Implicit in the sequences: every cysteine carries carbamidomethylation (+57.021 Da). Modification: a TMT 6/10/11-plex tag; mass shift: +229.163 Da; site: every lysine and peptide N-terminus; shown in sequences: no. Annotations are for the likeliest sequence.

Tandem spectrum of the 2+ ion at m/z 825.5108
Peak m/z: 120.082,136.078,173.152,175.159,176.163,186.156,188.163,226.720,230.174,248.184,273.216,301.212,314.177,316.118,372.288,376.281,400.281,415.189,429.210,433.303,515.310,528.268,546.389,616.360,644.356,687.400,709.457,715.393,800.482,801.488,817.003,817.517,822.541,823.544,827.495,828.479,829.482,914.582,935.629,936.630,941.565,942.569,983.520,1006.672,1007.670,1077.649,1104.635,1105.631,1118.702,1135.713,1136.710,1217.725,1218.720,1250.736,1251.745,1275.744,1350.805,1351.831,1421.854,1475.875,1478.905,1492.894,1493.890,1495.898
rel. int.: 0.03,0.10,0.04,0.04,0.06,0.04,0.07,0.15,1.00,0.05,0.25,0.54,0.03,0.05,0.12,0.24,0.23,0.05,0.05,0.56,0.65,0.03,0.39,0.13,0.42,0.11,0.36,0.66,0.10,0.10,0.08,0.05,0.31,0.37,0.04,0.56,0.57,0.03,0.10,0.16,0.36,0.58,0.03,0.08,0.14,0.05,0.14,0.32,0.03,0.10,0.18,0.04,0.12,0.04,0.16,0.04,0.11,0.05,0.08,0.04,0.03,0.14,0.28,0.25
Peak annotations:
  376.281 y1
  433.303 y2
  546.389 y3
  709.457 y4
  822.541 y5
  935.629 y6
  1006.672 y7
  1135.713 y8
  1250.736 y9
  301.212 b1
  400.281 b2
  515.310 b3
  644.356 b4
  715.393 b5
  828.479 b6
  941.565 b7
  1104.635 b8
  1217.725 b9
  273.216 a1
  372.288 a2
  616.360 a4
  687.400 a5
  800.482 a6
  817.003 precursor-NH3^2
  314.177 int. EAI
  316.118 int. DEA
  415.189 int. VDEA
  429.210 int. DEAI
  136.078 imm(Y)
  230.174 tag ion
  801.488 a6 M+1
  817.517 precursor-NH3^2 M+1
  829.482 b6 M+1
Suggested sequence: AVDEAILYLGK
ID confidence: high
Mods: only the fixed ones
Formula: C71[13C]8H130N14[15N]2O21
Bonds covered: 10 of 10
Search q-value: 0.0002
Measured neutral mass: 1649.007 Da
Order not shown by the fragments: none

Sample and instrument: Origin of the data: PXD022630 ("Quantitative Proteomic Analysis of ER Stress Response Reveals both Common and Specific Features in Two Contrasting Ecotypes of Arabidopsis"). The biological material was derived from Arabidopsis thaliana. Recorded for this sample: material: whole seedlings. Proteins were proteolysed with trypsin. Instrument and fragmentation method: Q Exactive, HCD.